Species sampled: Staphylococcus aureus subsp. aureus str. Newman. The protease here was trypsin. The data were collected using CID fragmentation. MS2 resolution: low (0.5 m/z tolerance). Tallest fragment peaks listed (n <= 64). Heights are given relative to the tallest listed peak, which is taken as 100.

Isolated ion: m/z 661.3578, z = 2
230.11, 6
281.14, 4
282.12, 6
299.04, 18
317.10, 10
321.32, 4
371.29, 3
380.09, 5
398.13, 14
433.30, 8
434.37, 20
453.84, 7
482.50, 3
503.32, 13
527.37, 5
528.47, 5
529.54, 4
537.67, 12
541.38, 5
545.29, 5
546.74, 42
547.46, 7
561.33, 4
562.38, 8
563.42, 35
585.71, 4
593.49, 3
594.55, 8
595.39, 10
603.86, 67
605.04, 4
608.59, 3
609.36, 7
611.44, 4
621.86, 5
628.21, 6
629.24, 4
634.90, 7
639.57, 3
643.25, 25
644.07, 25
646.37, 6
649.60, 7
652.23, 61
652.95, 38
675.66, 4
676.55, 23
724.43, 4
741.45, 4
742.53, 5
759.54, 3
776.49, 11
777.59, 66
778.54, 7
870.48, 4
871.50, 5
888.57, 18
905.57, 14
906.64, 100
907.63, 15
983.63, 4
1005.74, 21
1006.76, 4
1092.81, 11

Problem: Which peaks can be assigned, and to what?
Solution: y2 +K(+8)R(+10) 321.32, y3 +L 434.37, y4 +E 563.42, y5 +I 676.55, y6 +T 777.59, y7 +E 906.64, y7^2 453.84, y8 +V 1005.74, y8^2 503.32, y9 +S 1092.81, y9^2 546.74, y10^2 +N 603.86, b2 +DN 230.11, b3 +S 317.10, b5 +VE 545.29, b6 +T 646.37, b3-18 299.04, b4-18 398.13, b5-18 527.37, b7-18 741.45, b8-18 870.48, b8-17 871.50, b9-18 983.63, b8 or y7-18 888.57, precursor-18^2 652.23, y6 M+1 778.54, y7 M+1 907.63, y8 M+1 1006.76

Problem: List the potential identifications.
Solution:
- DNSVETIELK(+8)R(+10) 99%